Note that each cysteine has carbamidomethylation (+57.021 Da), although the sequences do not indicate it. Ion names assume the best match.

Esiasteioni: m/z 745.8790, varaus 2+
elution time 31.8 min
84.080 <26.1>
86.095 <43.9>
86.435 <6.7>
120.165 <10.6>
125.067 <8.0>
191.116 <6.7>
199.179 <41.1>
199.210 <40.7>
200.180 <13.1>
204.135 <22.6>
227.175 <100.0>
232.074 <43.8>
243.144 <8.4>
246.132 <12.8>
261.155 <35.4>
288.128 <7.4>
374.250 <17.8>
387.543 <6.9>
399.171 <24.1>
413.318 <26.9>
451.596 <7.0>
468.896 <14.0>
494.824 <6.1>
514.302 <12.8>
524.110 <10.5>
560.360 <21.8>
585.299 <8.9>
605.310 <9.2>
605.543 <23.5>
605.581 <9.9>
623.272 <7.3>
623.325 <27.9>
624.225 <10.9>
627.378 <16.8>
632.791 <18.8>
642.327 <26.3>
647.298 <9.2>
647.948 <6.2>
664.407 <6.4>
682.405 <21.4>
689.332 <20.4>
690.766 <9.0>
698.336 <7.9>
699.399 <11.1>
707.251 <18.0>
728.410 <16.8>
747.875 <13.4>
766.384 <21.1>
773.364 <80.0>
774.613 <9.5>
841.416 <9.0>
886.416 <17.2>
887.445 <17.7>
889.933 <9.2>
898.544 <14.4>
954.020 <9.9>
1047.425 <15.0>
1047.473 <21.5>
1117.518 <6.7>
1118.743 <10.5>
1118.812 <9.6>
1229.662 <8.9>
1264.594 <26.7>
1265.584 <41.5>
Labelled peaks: 84.080 (imm K-NH3), 86.095 (imm L/I), 199.179 (a2), 204.135 (y2), 227.175 (b2), 374.250 (b3), 585.299 (y5), 605.310 (b5), 632.791 (y11^2+), 642.327 (y6), 689.332 (y12^2+), 773.364 (y7), 1117.518 (y10), 1264.594 (y11)
Interpretation: LIFACIMGYFAGK [secure, 99%]
Theoretical neutral mass: 1489.7462 Da
Precursor error: -1.8 ppm
Cleavages seen: 8 of 12
From protein: OCIA domain-containing protein 1 (OCIAD1, A0A3Q2HHW4)
Protein's organism: Equus caballus
Observed mass: 1489.743 Da
Order not shown by the fragments: A4-C5, Y9-A11, G12-K13

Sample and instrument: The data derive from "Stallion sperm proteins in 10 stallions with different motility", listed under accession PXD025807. Source organism: Equus caballus. The sample: material: spermatozoa; method: reversed-phase UHPLC, positive ESI, Q-TOF, auto MS/MS, label-free. The digesting enzyme was trypsin. Precursors were fragmented using CID.